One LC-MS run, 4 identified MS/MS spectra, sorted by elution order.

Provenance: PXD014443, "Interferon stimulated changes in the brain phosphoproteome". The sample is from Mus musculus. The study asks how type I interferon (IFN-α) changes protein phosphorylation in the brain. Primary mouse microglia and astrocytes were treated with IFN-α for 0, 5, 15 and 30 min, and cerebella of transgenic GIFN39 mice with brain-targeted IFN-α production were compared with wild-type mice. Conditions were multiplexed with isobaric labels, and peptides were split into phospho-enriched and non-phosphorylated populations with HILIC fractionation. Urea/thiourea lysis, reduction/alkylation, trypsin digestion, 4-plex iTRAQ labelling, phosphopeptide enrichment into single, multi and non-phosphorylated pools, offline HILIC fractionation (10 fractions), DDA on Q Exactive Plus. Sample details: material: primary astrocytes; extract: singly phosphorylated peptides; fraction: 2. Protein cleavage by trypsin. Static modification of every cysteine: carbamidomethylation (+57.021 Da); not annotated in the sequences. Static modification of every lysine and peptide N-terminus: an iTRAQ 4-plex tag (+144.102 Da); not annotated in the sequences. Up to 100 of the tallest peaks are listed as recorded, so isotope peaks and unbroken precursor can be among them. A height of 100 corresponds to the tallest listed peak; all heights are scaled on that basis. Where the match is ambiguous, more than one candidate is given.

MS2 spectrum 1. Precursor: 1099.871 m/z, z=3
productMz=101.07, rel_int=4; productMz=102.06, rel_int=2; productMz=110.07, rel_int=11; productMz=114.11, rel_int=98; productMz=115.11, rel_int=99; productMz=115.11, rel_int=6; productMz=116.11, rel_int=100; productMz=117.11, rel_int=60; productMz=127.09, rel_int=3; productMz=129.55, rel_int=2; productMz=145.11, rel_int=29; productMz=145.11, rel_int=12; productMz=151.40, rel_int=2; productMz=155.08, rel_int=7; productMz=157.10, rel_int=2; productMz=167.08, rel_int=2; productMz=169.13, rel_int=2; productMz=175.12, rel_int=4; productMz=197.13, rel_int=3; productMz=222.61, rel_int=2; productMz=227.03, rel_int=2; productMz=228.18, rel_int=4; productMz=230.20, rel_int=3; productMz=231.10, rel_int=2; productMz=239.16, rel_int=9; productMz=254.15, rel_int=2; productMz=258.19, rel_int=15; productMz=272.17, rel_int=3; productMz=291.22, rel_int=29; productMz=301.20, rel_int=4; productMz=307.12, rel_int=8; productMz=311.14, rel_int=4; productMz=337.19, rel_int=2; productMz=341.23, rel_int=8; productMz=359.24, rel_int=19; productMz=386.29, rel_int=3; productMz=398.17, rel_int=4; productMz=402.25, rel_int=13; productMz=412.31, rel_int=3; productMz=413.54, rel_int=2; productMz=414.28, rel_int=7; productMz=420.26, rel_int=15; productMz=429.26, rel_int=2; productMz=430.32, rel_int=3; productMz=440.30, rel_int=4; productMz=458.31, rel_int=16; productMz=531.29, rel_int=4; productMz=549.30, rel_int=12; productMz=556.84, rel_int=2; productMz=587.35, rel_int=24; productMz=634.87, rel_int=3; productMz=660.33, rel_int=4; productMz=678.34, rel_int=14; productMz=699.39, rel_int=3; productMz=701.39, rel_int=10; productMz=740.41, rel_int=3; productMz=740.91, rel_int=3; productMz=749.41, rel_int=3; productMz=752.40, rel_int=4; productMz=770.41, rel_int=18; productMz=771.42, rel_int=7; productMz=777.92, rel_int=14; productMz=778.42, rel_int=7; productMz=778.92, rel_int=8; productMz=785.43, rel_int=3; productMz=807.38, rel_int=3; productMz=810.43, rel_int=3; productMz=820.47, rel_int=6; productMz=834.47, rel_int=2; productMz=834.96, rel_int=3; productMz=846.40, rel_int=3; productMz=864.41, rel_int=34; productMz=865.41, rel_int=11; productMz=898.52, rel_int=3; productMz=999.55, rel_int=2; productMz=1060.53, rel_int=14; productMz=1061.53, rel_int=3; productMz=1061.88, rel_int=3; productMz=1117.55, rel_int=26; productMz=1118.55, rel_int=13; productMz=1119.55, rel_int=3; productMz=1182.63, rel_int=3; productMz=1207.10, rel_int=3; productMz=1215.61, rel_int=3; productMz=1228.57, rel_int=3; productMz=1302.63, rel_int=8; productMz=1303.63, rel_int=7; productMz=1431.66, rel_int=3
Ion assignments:
mz,ion
291.22,y1+ +K
420.26,y2+ +E
549.30,y3+ +E
678.34,y4+ +E
807.38,y5+ +E
864.41,y6+ +G
1060.53,y8+ +PV
1117.55,y9+ +G
1302.63,y11+ +GQ
1431.66,y12+ +E
1215.61,y20++
258.19,b1+ +L
359.24,b2+ +T
458.31,b3+ +V
587.35,b4+ +E
701.39,b5+ +N
402.25,y2-H2O+
531.29,y3-H2O+
660.33,y4-H2O+
846.40,y6-H2O+
1228.57,y10-NH3+
1207.10,y20-NH3++
341.23,b2-H2O+
440.30,b3-H2O+
770.41,b6-H3PO4+
749.41,b11-H3PO4++
777.92,b12-H3PO4++
834.47,b13-H3PO4++
230.20,a1+
430.32,a3+
127.09,internal-GP-CO
155.08,internal-GP
157.10,internal-VG
169.13,internal-PV-CO
197.13,internal-PV
231.10,internal-ET
254.15,internal-GPV
785.43,internal-PKQETG
101.07,imm(Q)
102.06,imm(E)
145.11,cleaved tag
114.11,reporter ion
115.11,reporter ion
115.11,reporter ion
116.11,reporter ion
117.11,reporter ion
771.42,b6-H3PO4+ M+1
778.42,b12-H3PO4++ M+1
778.92,b12-H3PO4++ M+2
834.96,b13-H3PO4++ M+1
865.41,y6+ M+1
1061.53,y8+ M+1
1118.55,y9+ M+1
1119.55,y9+ M+2
1303.63,y11+ M+1
Best candidate: LTVENS(ph)PKQETGITEGQGPVGEEEEK, confident, 98%
Mods: phosphorylation on S6 | Theoretical neutral mass: 3296.6026 Da

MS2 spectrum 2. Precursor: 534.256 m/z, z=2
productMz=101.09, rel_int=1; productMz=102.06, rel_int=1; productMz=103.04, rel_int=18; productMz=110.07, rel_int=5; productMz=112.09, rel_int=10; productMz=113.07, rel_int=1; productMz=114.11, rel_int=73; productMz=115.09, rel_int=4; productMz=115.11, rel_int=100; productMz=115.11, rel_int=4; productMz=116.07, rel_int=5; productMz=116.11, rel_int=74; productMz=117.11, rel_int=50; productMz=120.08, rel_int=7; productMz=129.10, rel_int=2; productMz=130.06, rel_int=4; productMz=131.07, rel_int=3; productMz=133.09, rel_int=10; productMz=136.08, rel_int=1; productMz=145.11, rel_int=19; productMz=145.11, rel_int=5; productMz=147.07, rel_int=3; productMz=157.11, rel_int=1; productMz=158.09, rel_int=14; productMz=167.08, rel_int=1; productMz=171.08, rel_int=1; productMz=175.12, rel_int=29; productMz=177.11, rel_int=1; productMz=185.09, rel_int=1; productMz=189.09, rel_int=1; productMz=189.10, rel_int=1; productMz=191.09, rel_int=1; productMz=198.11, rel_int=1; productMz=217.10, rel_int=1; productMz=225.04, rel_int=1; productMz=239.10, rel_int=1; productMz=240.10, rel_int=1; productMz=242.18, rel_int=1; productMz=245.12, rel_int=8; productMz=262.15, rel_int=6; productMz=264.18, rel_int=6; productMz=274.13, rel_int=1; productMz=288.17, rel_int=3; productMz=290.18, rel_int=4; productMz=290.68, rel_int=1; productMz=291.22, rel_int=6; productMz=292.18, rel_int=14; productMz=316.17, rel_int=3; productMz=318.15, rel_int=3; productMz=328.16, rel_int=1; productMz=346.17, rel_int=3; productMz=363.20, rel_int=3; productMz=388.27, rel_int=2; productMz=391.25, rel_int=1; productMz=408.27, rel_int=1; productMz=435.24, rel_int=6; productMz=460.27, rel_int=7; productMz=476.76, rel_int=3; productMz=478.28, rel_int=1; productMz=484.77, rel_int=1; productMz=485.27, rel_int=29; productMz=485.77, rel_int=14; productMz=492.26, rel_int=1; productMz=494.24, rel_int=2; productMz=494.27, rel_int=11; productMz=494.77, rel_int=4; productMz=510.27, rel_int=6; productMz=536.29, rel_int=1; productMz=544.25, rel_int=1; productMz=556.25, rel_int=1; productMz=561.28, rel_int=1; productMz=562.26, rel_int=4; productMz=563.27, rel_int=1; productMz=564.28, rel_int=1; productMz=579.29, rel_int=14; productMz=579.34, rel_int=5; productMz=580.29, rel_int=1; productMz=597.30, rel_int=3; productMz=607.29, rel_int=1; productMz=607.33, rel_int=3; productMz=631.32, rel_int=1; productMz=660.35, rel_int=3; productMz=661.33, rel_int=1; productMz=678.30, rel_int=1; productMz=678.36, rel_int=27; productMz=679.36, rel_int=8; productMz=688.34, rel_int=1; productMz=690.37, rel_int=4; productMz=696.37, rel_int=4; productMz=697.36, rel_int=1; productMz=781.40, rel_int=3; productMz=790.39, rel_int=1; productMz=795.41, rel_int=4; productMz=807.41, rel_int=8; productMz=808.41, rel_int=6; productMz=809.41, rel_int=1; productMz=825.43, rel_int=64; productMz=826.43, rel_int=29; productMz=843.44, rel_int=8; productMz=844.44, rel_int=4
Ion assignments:
mz,ion
175.12,y1+ +R
262.15,y2+ +S
363.20,y3+ +T
510.27,y4+ +F
292.18,b1+ +F
391.25,b2+ +V
157.11,y1-H2O+
158.09,y1-NH3+
245.12,y2-NH3+
346.17,y3-NH3+
492.26,y4-H2O+
579.29,y5-H3PO4+
678.36,y6-H3PO4+
460.27,b3-H3PO4+
607.33,b4-H3PO4+
795.41,b6-H3PO4+
264.18,a1+
485.27,prec-H3PO4++
171.08,internal-TS-H2O
189.09,internal-TS
112.09,imm(R-NH3)
120.08,imm(F)
145.11,cleaved tag
114.11,reporter ion
115.11,reporter ion
115.11,reporter ion
116.11,reporter ion
117.11,reporter ion
485.77,prec-H3PO4++ M+1
580.29,y5-H3PO4+ M+1
679.36,y6-H3PO4+ M+1
Best candidate: FVS(ph)FTSR, confident, 99%
Mods: phosphorylation on S3 | Theoretical neutral mass: 1066.4970 Da

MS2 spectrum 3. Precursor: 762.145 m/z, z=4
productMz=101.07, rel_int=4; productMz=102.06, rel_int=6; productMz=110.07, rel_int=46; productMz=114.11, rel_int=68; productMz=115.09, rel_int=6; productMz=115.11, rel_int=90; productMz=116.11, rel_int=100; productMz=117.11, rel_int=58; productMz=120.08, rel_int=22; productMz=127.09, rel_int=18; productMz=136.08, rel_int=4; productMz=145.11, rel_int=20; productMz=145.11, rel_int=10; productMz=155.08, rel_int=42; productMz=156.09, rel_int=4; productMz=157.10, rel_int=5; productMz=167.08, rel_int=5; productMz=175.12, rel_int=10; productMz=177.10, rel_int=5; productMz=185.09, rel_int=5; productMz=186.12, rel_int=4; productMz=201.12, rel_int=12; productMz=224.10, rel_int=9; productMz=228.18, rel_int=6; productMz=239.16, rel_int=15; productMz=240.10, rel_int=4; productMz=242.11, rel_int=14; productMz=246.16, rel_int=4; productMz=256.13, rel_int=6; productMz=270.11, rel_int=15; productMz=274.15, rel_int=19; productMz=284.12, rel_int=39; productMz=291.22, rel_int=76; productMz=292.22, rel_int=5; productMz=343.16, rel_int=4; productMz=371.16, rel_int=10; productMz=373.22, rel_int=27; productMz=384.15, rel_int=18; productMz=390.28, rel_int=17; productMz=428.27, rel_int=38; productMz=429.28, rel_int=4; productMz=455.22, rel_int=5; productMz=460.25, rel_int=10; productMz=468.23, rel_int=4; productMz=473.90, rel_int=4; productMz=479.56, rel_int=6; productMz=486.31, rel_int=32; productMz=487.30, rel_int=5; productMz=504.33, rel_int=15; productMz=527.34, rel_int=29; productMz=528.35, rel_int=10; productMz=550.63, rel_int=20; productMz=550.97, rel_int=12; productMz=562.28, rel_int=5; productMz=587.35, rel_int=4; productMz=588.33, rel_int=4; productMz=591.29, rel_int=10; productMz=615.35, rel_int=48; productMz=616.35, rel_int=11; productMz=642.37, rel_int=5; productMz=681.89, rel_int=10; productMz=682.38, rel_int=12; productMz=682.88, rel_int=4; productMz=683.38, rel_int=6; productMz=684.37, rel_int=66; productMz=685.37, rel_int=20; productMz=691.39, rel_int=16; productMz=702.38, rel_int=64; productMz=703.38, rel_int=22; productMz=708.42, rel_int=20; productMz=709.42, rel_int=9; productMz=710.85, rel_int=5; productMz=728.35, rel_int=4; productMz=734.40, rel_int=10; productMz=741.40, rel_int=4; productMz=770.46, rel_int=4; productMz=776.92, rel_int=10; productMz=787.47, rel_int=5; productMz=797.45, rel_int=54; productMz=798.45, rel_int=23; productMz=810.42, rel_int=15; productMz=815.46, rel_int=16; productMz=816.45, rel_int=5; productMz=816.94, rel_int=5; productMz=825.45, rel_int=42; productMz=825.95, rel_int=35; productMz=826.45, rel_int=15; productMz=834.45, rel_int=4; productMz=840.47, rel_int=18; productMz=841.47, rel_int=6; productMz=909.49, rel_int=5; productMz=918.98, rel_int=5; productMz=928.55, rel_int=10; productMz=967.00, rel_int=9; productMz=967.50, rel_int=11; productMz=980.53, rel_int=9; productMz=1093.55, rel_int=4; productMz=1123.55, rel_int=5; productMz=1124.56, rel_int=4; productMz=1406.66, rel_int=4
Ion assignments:
mz,ion
291.22,y1+ +K
428.27,y2+ +H
527.34,y3+ +V
642.37,y4+ +D
840.47,y6+ +PT
274.15,b1+ +E
373.22,b2+ +V
486.31,b3+ +L
615.35,b4+ +E
702.38,b5+ +S
815.46,b6+ +I
928.55,b7+ +L
909.49,y7-H3PO4+
980.53,y8-H3PO4+
776.92,y12-H3PO4++
825.45,y13-H3PO4++
967.00,y16-H3PO4++
684.37,b5-H2O+
797.45,b6-H2O+
246.16,a1+
587.35,a4+
787.47,a6+
127.09,internal-PG-CO
155.08,internal-PG
157.10,internal-SP-CO
167.08,internal-SP-H2O
185.09,internal-SP
201.12,internal-SI
224.10,internal-SPG-H2O
242.11,internal-SPG
270.11,internal-PGD
284.12,internal-PGE
371.16,internal-SPGE
741.40,internal-PGDQKA
101.07,imm(Q)
102.06,imm(E)
110.07,imm(H)
145.11,cleaved tag
114.11,reporter ion
115.11,reporter ion
116.11,reporter ion
117.11,reporter ion
156.09,internal-PG M+1
292.22,y1+ M+1
429.28,y2+ M+1
528.35,y3+ M+1
616.35,b4+ M+1
685.37,b5-H2O+ M+1
703.38,b5+ M+1
798.45,b6-H2O+ M+1
825.95,y13-H3PO4++ M+1
826.45,y13-H3PO4++ M+2
841.47,y6+ M+1
967.50,y16-H3PO4++ M+1
Best candidate: EVLESILSPGEPGDQKAS(ph)PTDVHK, confident, 98%
Mods: phosphorylation on S18 | Theoretical neutral mass: 3044.5433 Da

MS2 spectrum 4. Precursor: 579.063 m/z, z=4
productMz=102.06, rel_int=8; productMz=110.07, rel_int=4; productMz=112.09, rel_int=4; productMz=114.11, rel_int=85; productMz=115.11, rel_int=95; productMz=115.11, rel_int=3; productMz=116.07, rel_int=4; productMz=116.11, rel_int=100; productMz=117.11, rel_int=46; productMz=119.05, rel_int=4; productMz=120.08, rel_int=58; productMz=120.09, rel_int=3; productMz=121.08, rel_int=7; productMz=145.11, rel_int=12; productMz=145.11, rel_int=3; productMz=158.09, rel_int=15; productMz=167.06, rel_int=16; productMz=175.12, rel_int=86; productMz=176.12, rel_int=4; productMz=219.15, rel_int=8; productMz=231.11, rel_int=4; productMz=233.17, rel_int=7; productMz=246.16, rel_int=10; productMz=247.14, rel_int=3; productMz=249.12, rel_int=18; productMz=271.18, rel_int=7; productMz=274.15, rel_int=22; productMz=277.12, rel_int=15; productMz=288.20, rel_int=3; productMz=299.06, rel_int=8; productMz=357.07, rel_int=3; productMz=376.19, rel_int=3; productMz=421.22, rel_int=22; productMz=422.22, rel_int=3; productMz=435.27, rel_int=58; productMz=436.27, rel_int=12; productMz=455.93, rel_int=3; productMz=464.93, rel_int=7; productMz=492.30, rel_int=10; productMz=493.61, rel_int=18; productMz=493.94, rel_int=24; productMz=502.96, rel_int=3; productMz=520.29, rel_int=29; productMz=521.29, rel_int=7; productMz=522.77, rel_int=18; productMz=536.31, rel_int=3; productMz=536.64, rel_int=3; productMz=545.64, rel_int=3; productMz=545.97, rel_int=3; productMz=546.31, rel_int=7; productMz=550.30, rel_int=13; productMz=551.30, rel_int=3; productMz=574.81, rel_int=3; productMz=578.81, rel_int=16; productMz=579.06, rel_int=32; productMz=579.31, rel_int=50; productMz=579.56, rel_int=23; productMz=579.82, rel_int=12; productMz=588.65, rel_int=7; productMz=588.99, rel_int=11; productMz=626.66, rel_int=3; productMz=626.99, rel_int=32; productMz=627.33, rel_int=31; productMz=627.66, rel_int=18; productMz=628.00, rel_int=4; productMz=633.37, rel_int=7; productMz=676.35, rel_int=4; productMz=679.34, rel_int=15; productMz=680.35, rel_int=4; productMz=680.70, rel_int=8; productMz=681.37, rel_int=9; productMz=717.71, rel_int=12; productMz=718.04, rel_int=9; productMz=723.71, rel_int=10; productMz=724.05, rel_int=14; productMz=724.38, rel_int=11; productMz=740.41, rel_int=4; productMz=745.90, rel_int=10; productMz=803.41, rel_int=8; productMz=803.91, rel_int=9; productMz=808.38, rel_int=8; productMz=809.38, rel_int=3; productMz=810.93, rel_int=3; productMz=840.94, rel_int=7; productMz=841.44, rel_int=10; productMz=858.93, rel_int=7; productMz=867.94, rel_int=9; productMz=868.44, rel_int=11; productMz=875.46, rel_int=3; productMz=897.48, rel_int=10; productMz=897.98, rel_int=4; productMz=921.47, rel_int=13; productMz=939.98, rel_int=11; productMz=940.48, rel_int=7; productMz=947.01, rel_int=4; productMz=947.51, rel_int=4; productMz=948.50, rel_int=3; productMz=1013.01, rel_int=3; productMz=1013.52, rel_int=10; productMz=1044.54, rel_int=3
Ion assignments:
mz,ion
175.12,y1+ +R
288.20,y2+ +I
435.27,y3+ +F
550.30,y4+ +D
679.34,y5+ +E
808.38,y6+ +E
921.47,y7+ +L
493.61,y10+++ +RKE
840.94,y12++ +SD
897.48,y13++ +I
947.01,y14++ +V
680.70,y15+++ +F
274.15,b1+ +E
421.22,b2+ +F
520.29,b3+ +V
633.37,b4+ +I
464.93,b9+++
545.64,b11+++ +LE
588.65,b12+++ +E
939.98,b13++ +D
626.99,b13+++
1013.52,b14++ +F
158.09,y1-NH3+
271.18,y2-NH3+
246.16,a1+
492.30,a3+
579.06,prec++++
219.15,internal-FV-CO
247.14,internal-FV
376.19,internal-DFI
102.06,imm(E)
112.09,imm(R-NH3)
120.08,imm(F)
145.11,cleaved tag
114.11,reporter ion
115.11,reporter ion
115.11,reporter ion
116.11,reporter ion
117.11,reporter ion
121.08,imm(F) M+1
176.12,y1+ M+1
422.22,b2+ M+1
436.27,y3+ M+1
493.94,y10+++ M+1
521.29,b3+ M+1
545.97,b11+++ M+1
551.30,y4+ M+1
579.31,prec++++ M+1
579.56,prec++++ M+2
579.82,prec++++ M+3
588.99,b12+++ M+1
627.33,b13+++ M+1
627.66,b13+++ M+2
628.00,b13+++ M+3
680.35,y5+ M+1
809.38,y6+ M+1
841.44,y12++ M+1
897.98,y13++ M+1
940.48,b13++ M+1
947.51,y14++ M+1
Best candidate: EFVISDRKELEEDFIR, confident, 99%
Mods: only the fixed ones | Theoretical neutral mass: 2312.2256 Da